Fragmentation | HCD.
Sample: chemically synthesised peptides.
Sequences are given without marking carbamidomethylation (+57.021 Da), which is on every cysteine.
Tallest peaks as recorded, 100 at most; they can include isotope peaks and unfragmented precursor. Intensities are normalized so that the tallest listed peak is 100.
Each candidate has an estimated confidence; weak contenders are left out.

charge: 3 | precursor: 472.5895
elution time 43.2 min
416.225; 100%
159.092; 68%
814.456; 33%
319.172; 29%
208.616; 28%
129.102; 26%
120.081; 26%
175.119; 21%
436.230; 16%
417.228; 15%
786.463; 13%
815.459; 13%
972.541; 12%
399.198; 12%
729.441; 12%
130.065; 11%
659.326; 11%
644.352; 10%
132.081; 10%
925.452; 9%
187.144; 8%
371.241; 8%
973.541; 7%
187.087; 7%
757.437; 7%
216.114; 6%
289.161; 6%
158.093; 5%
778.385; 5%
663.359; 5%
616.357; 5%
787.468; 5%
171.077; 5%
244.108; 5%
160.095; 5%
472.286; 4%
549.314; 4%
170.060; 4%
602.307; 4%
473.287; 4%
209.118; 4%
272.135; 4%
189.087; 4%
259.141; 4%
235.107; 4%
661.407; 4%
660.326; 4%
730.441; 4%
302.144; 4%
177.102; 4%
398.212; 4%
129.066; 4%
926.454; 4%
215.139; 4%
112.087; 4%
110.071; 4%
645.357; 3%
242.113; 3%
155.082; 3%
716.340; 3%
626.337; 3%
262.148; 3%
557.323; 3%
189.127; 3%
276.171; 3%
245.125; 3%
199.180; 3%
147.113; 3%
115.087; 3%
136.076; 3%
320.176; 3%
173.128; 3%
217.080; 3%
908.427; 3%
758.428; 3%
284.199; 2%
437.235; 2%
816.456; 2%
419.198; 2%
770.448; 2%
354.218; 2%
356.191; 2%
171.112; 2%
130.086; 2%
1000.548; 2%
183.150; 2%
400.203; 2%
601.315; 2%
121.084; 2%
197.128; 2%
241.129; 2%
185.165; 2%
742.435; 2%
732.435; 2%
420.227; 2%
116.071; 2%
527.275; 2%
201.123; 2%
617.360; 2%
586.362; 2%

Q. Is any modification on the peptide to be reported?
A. No reportable modification.

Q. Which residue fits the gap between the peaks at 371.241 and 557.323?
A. Observed 186.082, residue mass 186.079, matched to tryptophan (W).

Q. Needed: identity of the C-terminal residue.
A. That is arginine (R).

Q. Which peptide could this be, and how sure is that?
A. TLRWSLGWPGSR
Match probability: 0.99
Other contenders: none in contention

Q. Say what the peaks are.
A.
112.087  imm R-NH3
155.082  internal PG
158.093  y1-NH3
159.092  imm W
160.095  imm W iso1
171.112  internal LG
173.128  internal SL-CO
175.119  y1
187.144  a2
197.128  b2-H2O
201.123  internal SL
208.616  y4^2
209.118  y4^2 iso1
215.139  b2
216.114  internal GW-CO
242.113  internal PGS
244.108  internal GW
245.125  y2-NH3
262.148  y2
302.144  y3-NH3
319.172  y3
320.176  y3 iso1
354.218  b3-NH3
371.241  b3
398.212  y4-H2O
399.198  y4-NH3
400.203  y4-NH3 iso1
416.225  y4
417.228  y4 iso1
557.323  b4
601.315  y10^2
602.307  y5
616.357  a5
617.360  a5 iso1
626.337  b5-H2O
644.352  b5
645.357  b5 iso1
659.326  y6
660.326  y6 iso1
729.441  a6
730.441  a6 iso1
757.437  b6
786.463  a7
787.468  a7 iso1
814.456  b7
815.459  b7 iso1
816.456  b7 iso2